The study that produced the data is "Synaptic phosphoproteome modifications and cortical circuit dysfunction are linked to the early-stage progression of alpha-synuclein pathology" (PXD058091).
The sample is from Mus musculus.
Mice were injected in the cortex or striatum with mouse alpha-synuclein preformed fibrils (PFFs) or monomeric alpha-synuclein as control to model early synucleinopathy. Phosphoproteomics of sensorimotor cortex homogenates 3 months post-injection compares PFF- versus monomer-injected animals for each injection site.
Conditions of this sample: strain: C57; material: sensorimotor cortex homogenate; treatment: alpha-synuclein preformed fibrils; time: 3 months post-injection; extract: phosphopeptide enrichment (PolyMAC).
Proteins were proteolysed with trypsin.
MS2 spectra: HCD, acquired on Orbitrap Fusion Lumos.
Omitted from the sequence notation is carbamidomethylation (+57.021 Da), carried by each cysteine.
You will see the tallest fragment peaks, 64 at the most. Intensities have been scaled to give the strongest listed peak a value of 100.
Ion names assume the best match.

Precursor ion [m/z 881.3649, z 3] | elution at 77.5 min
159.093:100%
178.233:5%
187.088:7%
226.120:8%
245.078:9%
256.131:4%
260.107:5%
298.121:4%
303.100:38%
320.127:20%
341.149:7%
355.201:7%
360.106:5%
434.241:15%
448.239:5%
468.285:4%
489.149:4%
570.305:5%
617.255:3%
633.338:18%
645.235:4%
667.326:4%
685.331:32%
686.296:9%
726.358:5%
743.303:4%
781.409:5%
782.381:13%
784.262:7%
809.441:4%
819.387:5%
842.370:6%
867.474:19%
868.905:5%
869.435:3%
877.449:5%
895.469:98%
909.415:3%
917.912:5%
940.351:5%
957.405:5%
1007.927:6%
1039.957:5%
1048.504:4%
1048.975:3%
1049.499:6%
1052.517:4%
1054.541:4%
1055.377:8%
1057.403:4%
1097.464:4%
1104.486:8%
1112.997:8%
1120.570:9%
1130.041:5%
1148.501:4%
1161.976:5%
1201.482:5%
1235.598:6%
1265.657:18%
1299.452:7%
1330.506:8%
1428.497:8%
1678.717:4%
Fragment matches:
159.093  imm. W
226.120  PQ internal
245.078  ED internal
320.127  y2
341.149  PQD internal
360.106  DED internal
448.239  b8²⁺
489.149  DEDE internal
570.305  b5
667.326  b6-H2O
685.331  b6
726.358  b13-H3PO4²⁺
782.381  b7
784.262  PQDS[+79.9663]FE internal
819.387  b15-H3PO4²⁺
867.474  a8
868.905  b16-H3PO4²⁺
877.449  b8-H2O
895.469  b8
917.912  b16²⁺
1039.957  b18²⁺
1097.464  b19²⁺
1112.997  b20-H3PO4²⁺
1120.570  b10
1161.976  b20²⁺
1235.598  b11
1678.717  b14
Candidate: LGNREDPLPQDS[+79.9663]FEGVDEDEWD, probability 99%
PTMs: phosphorylation on S12; Formula: C109H157N28O47P; Monoisotopic mass: 2641.0494 Da; Precursor mass error: +8.9 ppm; Bonds covered: 11 of 21; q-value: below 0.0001; From protein: Coronin-7 (Coro7, Q9D2V7); Protein positions: 901-922; Protein's organism: Mus musculus; Stretches of unproven order: L1-E5, P9-Q10, S12-E14, G15-V16, D17-E18, W21-D22